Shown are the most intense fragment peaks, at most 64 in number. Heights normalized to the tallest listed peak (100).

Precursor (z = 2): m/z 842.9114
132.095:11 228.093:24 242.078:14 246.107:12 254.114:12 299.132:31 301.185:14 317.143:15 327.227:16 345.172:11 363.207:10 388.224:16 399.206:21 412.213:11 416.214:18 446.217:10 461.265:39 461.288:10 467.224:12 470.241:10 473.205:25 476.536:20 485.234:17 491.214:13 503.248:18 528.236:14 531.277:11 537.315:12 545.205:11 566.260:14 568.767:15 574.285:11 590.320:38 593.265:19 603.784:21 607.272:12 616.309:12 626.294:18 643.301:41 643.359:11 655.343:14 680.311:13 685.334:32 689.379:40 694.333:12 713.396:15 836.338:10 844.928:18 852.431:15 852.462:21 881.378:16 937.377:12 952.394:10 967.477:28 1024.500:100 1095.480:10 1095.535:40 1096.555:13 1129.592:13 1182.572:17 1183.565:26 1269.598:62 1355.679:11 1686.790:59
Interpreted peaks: 246.107 -> b3 | 299.132 -> b4-18 | 317.143 -> b4 | 416.214 -> b5 | 461.265 -> y4 | 485.234 -> b6-18 | 503.248 -> b6 | 590.320 -> y5 | 626.294 -> y12-18^2+ | 643.301 -> b8-18 | 689.379 -> y6 | 852.431 -> y7 | 967.477 -> y8 | 1024.500 -> y9 | 1095.480 -> b12 | 1095.535 -> y10 | 1182.572 -> y11 | 1269.598 -> y12
Possible peptides:
* ASSAVSSAGDYVETNVK (prob. 99%)
Chemical formula: C70H113N19O29
Precursor error: +7.8 ppm
Bond coverage: 11 of 16
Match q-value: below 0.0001
From protein: Stress response protein ish1 (ish1, Q9Y7X6)
Organism: Schizosaccharomyces pombe

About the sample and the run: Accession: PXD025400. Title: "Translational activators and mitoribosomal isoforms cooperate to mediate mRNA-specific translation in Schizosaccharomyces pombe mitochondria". organism=Schizosaccharomyces pombe 927. Experimental condition: material: mitochondria; extract: anti-cMyc immunoprecipitate. The proteins underwent trypsin digestion. Analysis was carried out on timsTOF Pro.